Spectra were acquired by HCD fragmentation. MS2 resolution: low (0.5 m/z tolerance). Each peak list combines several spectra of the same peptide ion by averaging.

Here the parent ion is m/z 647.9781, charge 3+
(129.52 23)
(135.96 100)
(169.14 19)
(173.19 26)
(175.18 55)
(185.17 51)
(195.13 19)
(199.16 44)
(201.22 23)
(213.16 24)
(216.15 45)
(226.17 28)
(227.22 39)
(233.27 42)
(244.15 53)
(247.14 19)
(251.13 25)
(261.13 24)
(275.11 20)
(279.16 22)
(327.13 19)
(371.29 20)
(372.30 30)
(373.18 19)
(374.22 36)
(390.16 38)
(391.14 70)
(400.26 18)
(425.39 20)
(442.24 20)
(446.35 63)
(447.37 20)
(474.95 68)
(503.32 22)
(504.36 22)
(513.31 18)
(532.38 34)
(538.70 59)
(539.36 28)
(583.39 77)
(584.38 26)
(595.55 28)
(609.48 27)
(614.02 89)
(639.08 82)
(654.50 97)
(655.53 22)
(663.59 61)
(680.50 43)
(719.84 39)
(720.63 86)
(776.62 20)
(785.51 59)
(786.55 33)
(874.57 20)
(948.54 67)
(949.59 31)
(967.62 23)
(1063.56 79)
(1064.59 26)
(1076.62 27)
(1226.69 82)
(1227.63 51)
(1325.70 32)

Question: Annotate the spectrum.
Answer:
m/z 175.18: y1
m/z 195.13: y3^2+
m/z 446.35: y4
m/z 583.39: y5
m/z 654.50: y6
m/z 785.51: y7
m/z 948.54: y8
m/z 474.95: y8^2+
m/z 1063.56: y9
m/z 532.38: y9^2+
m/z 1226.69: y10
m/z 614.02: y10^2+
m/z 1325.70: y11
m/z 663.59: y11^2+
m/z 719.84: y12^2+
m/z 776.62: y13^2+
m/z 244.15: b2
m/z 391.14: b3
m/z 680.50: b11^2+
m/z 371.29: y3-H2O
m/z 372.30: y3-NH3
m/z 226.17: b2-H2O
m/z 216.15: a2
m/z 135.96: imm. Y
m/z 447.37: y4 isotope
m/z 584.38: y5 isotope
m/z 655.53: y6 isotope
m/z 786.55: y7 isotope
m/z 949.59: y8 isotope
m/z 1064.59: y9 isotope
m/z 1227.63: y10 isotope

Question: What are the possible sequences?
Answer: NEM[+15.9949]ILVYDYMAHGTLR
ID confidence: secure

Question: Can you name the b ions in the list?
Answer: b2, b3 and b11.

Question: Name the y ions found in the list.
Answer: y1, y3, y4, y5, y6, y7, y8, y9, y10, y11, y12 and y13.

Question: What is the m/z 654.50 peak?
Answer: That's y6 at m/z 654.50, in other words the last 6 residues (AHGTLR), charge 1+.

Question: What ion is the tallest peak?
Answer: Assignment for m/z 135.96: imm. Y, i.e. the immonium ion of tyrosine.